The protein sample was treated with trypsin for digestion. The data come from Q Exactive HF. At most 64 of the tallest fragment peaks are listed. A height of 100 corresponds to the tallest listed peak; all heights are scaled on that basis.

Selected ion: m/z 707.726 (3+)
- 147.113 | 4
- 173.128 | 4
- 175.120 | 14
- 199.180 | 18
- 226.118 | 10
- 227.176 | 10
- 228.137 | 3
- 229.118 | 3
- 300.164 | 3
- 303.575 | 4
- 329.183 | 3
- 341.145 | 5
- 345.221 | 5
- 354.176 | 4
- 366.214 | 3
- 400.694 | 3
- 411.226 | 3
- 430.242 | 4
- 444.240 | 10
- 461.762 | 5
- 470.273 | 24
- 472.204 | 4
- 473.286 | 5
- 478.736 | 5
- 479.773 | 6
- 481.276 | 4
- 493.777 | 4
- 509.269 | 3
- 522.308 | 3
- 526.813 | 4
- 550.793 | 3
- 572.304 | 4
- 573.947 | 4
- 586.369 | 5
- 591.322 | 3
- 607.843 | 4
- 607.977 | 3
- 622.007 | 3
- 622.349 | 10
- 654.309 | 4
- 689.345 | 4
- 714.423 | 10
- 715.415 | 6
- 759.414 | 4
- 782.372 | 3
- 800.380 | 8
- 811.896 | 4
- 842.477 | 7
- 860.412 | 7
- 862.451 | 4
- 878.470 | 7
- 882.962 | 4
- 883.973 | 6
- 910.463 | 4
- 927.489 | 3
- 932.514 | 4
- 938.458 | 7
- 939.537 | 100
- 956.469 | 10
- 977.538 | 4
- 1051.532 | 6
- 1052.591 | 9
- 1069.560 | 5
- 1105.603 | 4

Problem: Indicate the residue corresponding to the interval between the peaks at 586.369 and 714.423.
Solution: Between the peaks lies a gap of 128.054, matching glutamine (Q), for which the residue mass is 128.059.

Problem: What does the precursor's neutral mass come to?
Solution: The neutral mass is 2120.156 Da, from (m/z − 1.00728) × 3.

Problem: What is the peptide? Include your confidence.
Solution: QSLVEDQVGLLPQQLQAVR (very strong, 99%)

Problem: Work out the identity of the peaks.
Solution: 175.120 -> y1, 199.180 -> internal-LL-CO, 226.118 -> internal-PQ, 227.176 -> internal-LL, 229.118 -> internal-VE, 329.183 -> b3, 345.221 -> y3, 354.176 -> internal-PQQ, 411.226 -> b4-NH3, 461.762 -> y8-NH3²⁺, 470.273 -> y8²⁺, 472.204 -> internal-VEDQ, 473.286 -> y4, 526.813 -> y9²⁺, 586.369 -> y5, 654.309 -> b6-H2O, 714.423 -> y6, 782.372 -> b7-H2O, 800.380 -> b7, 842.477 -> y7, 938.458 -> b9-H2O, 939.537 -> y8, 956.469 -> b9, 1051.532 -> b10-H2O, 1069.560 -> b10

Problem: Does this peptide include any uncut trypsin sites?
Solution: Zero missed sites.

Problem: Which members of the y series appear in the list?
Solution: y1, y3, y4, y5, y6, y7, y8 and y9.

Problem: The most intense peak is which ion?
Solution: m/z 939.537 corresponds to y8, i.e. the last 8 residues (PQQLQAVR), charge 1+.

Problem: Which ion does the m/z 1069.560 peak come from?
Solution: It is b10 at m/z 1069.560: the first 10 residues (QSLVEDQVGL), charge 1+.